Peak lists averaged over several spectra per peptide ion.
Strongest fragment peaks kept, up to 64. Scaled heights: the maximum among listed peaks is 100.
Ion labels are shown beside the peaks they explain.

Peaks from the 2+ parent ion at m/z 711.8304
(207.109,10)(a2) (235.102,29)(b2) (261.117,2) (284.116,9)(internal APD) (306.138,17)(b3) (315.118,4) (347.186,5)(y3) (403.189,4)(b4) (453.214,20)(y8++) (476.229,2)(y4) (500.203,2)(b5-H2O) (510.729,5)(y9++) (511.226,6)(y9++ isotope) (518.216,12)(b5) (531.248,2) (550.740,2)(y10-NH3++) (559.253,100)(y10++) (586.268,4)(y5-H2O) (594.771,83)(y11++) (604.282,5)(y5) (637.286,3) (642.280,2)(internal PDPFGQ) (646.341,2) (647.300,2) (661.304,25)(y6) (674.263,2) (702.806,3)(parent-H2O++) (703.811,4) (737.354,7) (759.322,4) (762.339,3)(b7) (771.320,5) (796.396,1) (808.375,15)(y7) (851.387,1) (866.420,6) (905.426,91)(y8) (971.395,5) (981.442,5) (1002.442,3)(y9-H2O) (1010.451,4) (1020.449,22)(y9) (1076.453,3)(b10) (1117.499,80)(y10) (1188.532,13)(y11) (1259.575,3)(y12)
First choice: YAAPDPFGQEAEK
Certainty: 99%
Chemical formula: C64H91N15O22; Bonds covered: 10 of 12

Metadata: This one is from Zea mays. The fragments were produced by CID.